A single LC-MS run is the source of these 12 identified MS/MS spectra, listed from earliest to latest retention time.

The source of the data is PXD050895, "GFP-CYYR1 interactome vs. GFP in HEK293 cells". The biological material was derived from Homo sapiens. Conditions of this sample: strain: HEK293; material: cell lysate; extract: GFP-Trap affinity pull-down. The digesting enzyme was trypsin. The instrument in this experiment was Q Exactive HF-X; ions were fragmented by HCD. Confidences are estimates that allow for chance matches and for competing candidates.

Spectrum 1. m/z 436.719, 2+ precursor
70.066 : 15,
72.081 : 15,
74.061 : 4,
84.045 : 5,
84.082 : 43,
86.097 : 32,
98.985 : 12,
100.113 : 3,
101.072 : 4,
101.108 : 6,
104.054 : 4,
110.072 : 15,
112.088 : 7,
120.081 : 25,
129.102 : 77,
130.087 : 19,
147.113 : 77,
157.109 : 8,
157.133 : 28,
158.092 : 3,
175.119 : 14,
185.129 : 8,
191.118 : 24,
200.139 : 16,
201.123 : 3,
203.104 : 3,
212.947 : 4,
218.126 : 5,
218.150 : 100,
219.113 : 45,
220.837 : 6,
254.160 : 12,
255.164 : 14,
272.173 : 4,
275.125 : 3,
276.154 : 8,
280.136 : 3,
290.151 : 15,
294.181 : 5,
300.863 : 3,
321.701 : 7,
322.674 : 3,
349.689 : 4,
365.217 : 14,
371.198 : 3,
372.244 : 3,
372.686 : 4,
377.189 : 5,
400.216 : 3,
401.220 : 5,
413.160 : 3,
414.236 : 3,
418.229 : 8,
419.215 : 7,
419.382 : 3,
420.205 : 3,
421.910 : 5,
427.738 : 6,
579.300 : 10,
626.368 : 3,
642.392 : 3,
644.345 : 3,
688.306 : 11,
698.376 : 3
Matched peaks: 74.06 [imm. T]; 84.05 [imm. E-18]; 84.08 [imm. K-17]; 86.10 [imm. L/I]; 101.11 [imm. K]; 110.07 [imm. H]; 129.10 [y1-18]; 130.09 [y1-17]; 147.11 [y1]; 157.13 [a2]; 185.13 [b2]; 276.15 [y2]; 413.16 [internal CTAH]; 688.31 [y6]
Candidate: ALCTAHEK, probability 85%
Calculated mass: 871.4222 Da | Explained intensity: 41% | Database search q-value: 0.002 | Species: Homo sapiens

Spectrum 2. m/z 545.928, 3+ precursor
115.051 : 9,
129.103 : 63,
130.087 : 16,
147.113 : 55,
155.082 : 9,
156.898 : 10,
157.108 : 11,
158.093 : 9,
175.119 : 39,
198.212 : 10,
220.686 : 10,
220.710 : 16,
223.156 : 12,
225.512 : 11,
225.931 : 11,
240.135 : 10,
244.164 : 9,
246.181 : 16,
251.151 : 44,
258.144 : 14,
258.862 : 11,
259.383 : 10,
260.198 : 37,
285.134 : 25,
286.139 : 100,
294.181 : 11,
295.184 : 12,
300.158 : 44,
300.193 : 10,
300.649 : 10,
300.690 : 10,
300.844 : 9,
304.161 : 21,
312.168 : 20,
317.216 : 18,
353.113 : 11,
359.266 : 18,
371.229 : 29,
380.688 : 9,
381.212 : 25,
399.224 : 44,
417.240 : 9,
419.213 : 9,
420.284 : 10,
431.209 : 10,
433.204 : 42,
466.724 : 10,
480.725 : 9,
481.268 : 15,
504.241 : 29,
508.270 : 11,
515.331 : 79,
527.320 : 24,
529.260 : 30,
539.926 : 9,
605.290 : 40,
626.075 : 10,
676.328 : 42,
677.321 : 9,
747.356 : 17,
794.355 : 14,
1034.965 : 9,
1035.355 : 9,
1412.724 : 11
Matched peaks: 157.11 [y1-18]; 158.09 [y1-17]; 175.12 [y1]; 240.14 [b2-17]; 304.16 [y2]; 380.69 [b6^2+]; 433.20 [y3]; 480.73 [b8^2+]; 504.24 [y4]; 539.93 [parent-18^3+]; 605.29 [y5]; 676.33 [y6]; 747.36 [y7]
Candidate: KQKEMDEAATAEER, probability 99%
Calculated mass: 1634.7570 Da | Explained intensity: 22% | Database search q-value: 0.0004 | Species: Homo sapiens

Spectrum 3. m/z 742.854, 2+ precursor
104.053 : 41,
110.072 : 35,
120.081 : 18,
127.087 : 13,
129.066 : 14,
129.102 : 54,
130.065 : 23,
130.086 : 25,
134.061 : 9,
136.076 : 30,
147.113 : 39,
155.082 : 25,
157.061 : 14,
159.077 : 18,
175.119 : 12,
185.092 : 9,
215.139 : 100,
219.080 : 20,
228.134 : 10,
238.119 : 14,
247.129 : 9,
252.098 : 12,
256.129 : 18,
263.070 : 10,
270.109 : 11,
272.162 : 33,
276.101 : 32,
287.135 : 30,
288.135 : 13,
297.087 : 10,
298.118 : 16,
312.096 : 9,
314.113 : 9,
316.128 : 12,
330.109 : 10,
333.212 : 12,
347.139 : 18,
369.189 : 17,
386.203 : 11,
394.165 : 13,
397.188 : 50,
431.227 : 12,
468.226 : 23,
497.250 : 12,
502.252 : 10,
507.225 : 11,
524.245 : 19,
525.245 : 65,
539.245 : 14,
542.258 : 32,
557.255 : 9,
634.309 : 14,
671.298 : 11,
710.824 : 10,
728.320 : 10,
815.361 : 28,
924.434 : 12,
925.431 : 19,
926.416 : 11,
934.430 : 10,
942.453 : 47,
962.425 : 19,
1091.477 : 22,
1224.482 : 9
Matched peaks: 159.08 [b2]; 215.14 [y2]; 238.12 [internal PSA-18]; 256.13 [internal PSA]; 270.11 [b3-17]; 272.16 [y3]; 287.14 [b3]; 386.20 [y4]; 524.25 [b6-18]; 525.25 [b6-18 iso1]; 542.26 [b6]; 557.26 [internal PGDTSV]; 925.43 [y10-17]; 942.45 [y10]
Candidate: TGQPSAPGDTSVNGPV as its M+1 isotope, probability 85%
Calculated mass: 1482.6951 Da | Explained intensity: 33%

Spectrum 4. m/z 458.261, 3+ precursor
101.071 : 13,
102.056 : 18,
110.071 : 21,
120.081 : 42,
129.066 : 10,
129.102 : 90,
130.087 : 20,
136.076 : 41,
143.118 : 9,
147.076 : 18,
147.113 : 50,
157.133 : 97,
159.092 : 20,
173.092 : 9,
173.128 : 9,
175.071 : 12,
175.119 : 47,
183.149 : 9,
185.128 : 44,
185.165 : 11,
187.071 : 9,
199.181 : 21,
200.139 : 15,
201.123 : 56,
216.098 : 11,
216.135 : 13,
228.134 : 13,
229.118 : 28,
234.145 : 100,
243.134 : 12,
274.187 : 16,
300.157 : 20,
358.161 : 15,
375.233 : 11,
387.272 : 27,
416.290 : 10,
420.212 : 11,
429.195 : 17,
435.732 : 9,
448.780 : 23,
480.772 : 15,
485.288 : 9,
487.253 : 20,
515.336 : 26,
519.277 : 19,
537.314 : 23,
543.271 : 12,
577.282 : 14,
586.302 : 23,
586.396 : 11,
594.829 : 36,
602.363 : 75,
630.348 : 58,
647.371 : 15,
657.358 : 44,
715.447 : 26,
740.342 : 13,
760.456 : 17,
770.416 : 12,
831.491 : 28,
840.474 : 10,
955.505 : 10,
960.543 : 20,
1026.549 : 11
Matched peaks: 102.06 [imm. E]; 129.10 [y1-18]; 130.09 [y1-17]; 147.11 [y1]; 157.13 [a2]; 185.13 [b2]; 216.14 [y2-18]; 234.15 [y2]; 300.16 [b3]; 358.16 [internal DLE]; 420.21 [y4]; 429.20 [internal ADLE]; 480.77 [y9^2+]; 519.28 [y5]; 537.31 [y10^2+]; 594.83 [y11^2+]; 630.35 [y12^2+]; 647.37 [y6]; 760.46 [y7]; 831.49 [y8]; 960.54 [y9]
Candidate: LADLEALKVADSK, probability 99%
Calculated mass: 1371.7609 Da | Explained intensity: 46% | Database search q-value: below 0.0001 | Species: Homo sapiens

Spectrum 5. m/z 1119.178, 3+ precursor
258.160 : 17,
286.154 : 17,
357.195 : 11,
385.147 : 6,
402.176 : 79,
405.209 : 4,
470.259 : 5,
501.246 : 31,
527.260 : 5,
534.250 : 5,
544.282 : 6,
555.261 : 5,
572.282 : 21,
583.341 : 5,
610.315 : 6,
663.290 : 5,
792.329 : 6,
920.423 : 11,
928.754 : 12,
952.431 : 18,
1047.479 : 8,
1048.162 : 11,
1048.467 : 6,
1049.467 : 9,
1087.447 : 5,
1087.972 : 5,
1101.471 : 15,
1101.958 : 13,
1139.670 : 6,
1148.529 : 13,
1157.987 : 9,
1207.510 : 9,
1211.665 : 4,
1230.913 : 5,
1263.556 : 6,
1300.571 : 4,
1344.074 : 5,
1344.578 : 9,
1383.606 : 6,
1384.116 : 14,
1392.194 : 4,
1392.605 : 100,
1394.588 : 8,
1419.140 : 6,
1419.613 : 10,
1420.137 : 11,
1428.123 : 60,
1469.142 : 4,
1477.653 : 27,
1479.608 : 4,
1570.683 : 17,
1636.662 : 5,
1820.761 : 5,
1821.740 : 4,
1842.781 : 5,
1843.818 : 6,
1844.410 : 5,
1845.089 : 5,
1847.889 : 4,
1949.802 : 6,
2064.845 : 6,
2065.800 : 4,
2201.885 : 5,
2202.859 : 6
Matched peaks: 286.15 [y2-18]; 385.15 [b3-17]; 402.18 [b3]; 405.21 [y3]; 470.26 [internal PSSVV]; 501.25 [b4]; 534.25 [y4]; 544.28 [a5]; 555.26 [b5-17]; 572.28 [b5]; 583.34 [internal PSSVVL]; 663.29 [y5]; 792.33 [y6]; 920.42 [y7]; 1049.47 [y8]; 1101.47 [y18^2+]; 1148.53 [y9]; 1157.99 [y19^2+]; 1207.51 [y20^2+]; 1263.56 [y10]; 1300.57 [y22^2+]; 1344.07 [y23^2+]; 1344.58 [y23^2+ iso1]; 1383.61 [y24-18^2+]; 1384.12 [y24-17^2+]; 1392.61 [y11]; 1419.14 [y25-18^2+]; 1419.61 [y25-17^2+]; 1428.12 [y25^2+]; 1469.14 [y26-17^2+]; 1477.65 [y26^2+]; 1570.68 [y27^2+]; 1820.76 [y15]; 1949.80 [y16]; 2064.85 [y17]; 2201.89 [y18]
Candidate: SQWVAPSSVVLHDEGQNEEDVEKEEETER, probability 99%
Calculated mass: 3354.5124 Da | Explained intensity: 73% | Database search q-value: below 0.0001 | Species: Homo sapiens

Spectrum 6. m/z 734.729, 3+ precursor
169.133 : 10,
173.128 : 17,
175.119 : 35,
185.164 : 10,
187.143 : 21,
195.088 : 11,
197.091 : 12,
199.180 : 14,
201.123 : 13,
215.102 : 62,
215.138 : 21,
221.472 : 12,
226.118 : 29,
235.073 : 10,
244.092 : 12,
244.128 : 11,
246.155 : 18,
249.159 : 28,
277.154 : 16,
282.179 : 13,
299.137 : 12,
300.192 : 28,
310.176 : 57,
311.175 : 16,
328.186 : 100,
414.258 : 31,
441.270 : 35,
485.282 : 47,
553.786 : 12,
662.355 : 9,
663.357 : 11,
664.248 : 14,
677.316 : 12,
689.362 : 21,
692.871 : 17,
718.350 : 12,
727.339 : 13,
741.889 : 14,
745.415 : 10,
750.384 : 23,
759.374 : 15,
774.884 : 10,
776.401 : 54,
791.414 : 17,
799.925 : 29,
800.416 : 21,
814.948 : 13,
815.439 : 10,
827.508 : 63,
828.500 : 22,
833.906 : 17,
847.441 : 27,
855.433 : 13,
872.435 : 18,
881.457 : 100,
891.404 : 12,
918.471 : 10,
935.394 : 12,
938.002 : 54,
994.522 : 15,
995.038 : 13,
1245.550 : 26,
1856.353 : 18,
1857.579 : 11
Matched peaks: 187.14 [internal TL-28]; 197.09 [b2-18]; 201.12 [y2-17]; 215.10 [b2]; 215.14 [internal TL]; 244.09 [internal EN]; 244.13 [internal DK]; 249.16 [internal IY-28]; 277.15 [internal IY]; 300.19 [a3]; 310.18 [b3-18]; 328.19 [b3]; 414.26 [y8^2+]; 441.27 [b4]; 791.41 [y15-17^2+]; 799.93 [y15^2+]; 800.42 [b7-18]; 827.51 [y8]; 881.46 [y16^2+]; 938.00 [y17^2+]
Candidate: [+42.0106]-ATLIYVDKENGEPGTRVVAK, probability 90%
Calculated mass: 2201.1692 Da | Explained intensity: 50% | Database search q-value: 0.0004 | Species: Homo sapiens

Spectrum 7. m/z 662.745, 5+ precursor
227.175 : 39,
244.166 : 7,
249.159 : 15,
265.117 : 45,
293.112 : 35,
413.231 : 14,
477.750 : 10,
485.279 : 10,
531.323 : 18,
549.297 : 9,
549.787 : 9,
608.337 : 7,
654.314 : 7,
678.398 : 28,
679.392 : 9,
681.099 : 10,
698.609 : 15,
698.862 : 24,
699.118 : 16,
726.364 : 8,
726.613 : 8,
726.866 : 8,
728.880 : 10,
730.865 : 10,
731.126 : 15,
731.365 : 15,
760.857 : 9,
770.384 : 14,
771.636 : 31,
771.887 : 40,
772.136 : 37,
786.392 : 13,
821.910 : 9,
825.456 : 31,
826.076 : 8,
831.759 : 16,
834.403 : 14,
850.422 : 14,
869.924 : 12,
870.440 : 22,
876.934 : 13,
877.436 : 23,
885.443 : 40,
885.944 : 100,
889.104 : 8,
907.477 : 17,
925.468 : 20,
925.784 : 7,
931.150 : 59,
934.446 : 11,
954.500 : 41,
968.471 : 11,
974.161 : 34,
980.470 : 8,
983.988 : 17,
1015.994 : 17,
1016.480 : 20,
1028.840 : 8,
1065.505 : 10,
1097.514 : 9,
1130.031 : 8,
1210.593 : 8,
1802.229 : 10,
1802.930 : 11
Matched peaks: 227.18 [b2]; 413.23 [y6^2+]; 477.75 [y7^2+]; 531.32 [y4]; 678.40 [y5]; 726.36 [y12-17^2+]; 726.87 [y12-17^2+ iso1]; 825.46 [y6]; 831.76 [y20^3+]; 907.48 [y22^3+]; 925.47 [y15^2+]; 931.15 [y23^3+]; 954.50 [y7]; 974.16 [y24^3+]
Candidate: LLYEANLPENFRRPQTDQAVEFFIRDK, probability 90%
Calculated mass: 3308.6942 Da | Explained intensity: 29% | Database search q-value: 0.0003 | Species: Homo sapiens

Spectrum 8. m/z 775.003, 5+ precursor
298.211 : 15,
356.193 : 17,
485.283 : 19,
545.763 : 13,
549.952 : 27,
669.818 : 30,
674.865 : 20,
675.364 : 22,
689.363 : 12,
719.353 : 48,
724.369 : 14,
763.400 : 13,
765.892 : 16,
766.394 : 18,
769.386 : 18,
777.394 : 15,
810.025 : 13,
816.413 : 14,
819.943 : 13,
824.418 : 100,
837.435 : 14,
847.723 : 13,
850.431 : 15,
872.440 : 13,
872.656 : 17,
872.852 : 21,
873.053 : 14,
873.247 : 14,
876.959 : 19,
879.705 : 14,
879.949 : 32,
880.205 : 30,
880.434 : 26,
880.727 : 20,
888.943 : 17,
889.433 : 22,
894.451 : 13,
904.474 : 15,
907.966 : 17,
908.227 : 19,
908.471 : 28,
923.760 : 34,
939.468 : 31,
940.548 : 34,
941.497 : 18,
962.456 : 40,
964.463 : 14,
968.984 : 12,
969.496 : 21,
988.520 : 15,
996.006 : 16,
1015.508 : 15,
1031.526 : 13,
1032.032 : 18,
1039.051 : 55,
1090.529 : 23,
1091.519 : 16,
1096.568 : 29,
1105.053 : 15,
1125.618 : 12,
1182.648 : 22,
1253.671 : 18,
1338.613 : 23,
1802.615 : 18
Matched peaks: 356.19 [b3]; 545.76 [y9^2+]; 549.95 [y14^3+]; 669.82 [y11^2+]; 719.35 [y12^2+]; 824.42 [y14^2+]; 879.95 [y15-18^2+]; 880.43 [y15-17^2+]; 888.94 [y15^2+]; 939.47 [y16^2+]; 962.46 [y8]; 988.52 [b17-18^2+]; 996.01 [y17^2+]; 1031.53 [y18^2+]; 1032.03 [y18^2+ iso1]; 1039.05 [b18-18^2+]; 1090.53 [y9]; 1105.05 [y19^2+]; 1338.61 [y11]
Candidate: NQITQLESLKQLHEFAITEPLVTFQGETENREK, probability 90%
Calculated mass: 3869.9799 Da | Explained intensity: 41% | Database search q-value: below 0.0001 | Species: Homo sapiens

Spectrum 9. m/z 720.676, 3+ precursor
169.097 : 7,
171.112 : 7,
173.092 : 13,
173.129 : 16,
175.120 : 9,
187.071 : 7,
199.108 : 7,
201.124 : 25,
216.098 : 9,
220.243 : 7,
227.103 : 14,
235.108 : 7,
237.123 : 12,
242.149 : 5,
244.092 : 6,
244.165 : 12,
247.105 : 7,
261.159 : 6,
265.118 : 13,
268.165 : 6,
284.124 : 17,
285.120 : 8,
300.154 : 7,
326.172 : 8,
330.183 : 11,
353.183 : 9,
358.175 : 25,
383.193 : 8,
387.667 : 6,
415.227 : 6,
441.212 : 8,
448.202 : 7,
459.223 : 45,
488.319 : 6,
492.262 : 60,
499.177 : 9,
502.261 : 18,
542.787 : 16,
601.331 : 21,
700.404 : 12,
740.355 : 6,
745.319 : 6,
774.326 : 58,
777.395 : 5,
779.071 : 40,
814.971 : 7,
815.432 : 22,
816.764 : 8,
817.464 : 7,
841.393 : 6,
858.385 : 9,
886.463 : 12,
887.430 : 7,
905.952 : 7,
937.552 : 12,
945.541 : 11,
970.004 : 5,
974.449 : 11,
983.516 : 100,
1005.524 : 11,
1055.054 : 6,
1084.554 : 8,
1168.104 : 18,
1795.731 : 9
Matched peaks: 187.07 [b2]; 300.15 [b3]; 353.18 [b4-18]; 387.67 [y7^2+]; 448.20 [y4]; 745.32 [b7]; 774.33 [y7]; 974.45 [y9]
Candidate: EGIAMDQLLSQSLPNDGDEK, probability 90%
Calculated mass: 2159.0052 Da | Explained intensity: 12% | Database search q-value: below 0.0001 | Species: Homo sapiens

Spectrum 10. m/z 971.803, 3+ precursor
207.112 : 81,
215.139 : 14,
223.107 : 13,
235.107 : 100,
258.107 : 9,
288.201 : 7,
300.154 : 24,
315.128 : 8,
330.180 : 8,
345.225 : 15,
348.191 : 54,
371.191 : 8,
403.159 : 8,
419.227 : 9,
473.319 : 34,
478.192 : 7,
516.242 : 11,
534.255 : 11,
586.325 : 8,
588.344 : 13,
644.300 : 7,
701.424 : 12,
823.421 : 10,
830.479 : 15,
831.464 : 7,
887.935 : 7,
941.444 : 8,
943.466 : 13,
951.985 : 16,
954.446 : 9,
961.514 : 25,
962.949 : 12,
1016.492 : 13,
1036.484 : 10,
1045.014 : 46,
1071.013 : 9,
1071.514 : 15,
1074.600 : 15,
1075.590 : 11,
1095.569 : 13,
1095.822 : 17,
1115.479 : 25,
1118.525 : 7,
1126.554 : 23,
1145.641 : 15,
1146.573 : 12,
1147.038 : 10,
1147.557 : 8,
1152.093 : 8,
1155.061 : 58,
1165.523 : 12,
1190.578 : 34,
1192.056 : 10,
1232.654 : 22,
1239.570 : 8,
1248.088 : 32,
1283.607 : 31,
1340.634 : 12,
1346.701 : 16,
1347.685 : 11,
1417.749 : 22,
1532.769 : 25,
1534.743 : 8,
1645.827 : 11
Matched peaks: 207.11 [a2]; 235.11 [b2]; 258.11 [internal EQ]; 288.20 [y2]; 300.15 [internal LAD]; 315.13 [internal GEQ]; 330.18 [b3-18]; 345.23 [y3]; 348.19 [b3]; 371.19 [internal QEL]; 419.23 [b4]; 473.32 [y4]; 478.19 [internal YGEQ]; 516.24 [b5-18]; 534.26 [b5]; 588.34 [y5]; 644.30 [b7-18]; 701.42 [y6]; 823.42 [y15^2+]; 830.48 [y7]; 943.47 [y17-17^2+]; 951.99 [y17^2+]; 961.51 [y8]; 1016.49 [y18^2+]; 1036.48 [y19-17^2+]; 1045.01 [y19^2+]; 1074.60 [y9]; 1126.55 [y20^2+]; 1145.64 [y10]; 1155.06 [y21^2+]; 1190.58 [y22^2+]; 1232.65 [y11]; 1239.57 [y23-17^2+]; 1248.09 [y23^2+]; 1283.61 [y24^2+]; 1346.70 [y12]; 1417.75 [y13]; 1532.77 [y14]; 1645.83 [y15]
Candidate: SFLADAGYGEQELDANSALMELDKGLR, probability 99%
Calculated mass: 2912.3862 Da | Explained intensity: 76% | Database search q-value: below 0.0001 | Species: Homo sapiens

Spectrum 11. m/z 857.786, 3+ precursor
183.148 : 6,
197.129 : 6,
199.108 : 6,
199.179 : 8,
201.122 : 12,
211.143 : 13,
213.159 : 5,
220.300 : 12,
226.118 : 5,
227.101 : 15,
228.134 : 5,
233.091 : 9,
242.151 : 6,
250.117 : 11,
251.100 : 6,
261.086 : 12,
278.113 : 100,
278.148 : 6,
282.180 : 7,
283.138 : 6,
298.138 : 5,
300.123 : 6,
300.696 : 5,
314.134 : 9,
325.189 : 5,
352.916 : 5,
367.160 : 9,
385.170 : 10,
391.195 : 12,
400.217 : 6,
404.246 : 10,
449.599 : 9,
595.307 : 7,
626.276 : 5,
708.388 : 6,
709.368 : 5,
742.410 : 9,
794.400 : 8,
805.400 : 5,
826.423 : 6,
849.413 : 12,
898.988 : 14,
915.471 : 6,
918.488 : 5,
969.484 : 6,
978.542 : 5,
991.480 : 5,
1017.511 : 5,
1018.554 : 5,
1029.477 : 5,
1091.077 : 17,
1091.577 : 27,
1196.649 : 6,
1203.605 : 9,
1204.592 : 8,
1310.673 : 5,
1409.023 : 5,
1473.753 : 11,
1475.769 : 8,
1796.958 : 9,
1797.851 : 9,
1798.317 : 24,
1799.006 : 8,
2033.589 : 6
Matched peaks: 250.12 [a2]; 261.09 [b2-17]; 278.11 [b2]; 282.18 [internal APL]; 314.13 [internal PES]; 385.17 [internal PESA]; 391.20 [b3]; 404.25 [y3]; 595.31 [internal PESAPL]; 898.99 [y15^2+]; 1091.08 [y19^2+]; 1091.58 [y19^2+ iso1]; 1196.65 [y10]; 1204.59 [b21-17^2+]; 1310.67 [y11]; 1473.75 [y12]; 1796.96 [y15]
Candidate: YNLPESAPLIYNSFAQFLVKEK, probability 90%
Calculated mass: 2570.3421 Da | Explained intensity: 44% | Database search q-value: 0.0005 | Species: Homo sapiens

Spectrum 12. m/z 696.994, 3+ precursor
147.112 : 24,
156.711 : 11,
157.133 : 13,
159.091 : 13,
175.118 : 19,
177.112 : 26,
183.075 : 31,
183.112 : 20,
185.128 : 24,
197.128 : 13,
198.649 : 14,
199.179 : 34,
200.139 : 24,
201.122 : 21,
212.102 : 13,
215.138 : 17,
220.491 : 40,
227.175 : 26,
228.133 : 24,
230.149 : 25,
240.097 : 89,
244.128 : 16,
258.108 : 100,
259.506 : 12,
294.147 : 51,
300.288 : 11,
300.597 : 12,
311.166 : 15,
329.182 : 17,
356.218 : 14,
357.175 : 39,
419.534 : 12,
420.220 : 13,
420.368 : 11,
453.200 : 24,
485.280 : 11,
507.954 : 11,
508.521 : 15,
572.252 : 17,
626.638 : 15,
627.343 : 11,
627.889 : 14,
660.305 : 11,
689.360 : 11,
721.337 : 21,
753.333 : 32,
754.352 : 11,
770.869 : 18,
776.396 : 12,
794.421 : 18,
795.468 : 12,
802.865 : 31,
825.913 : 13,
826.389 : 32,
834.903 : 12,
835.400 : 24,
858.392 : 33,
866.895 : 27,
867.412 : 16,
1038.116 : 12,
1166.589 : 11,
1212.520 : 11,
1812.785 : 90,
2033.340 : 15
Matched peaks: 147.11 [y1]; 183.08 [b2-18]; 230.15 [y2-64]; 240.10 [b3-18]; 244.13 [internal SGV]; 258.11 [b3]; 294.15 [y2]; 329.18 [a4]; 357.18 [b4]; 660.31 [y10^2+]; 721.34 [y12-64^2+]; 753.33 [y12^2+]; 770.87 [y13-64^2+]; 802.87 [y13^2+]; 834.90 [y14-64^2+]; 858.39 [y14-17^2+]; 866.90 [y14^2+]
Candidate: [+42.0106]-ASGVQVADEVCRIFYDM[+15.9949]K, probability 90%
Calculated mass: 2087.9656 Da | Explained intensity: 40% | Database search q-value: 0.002 | Species: Homo sapiens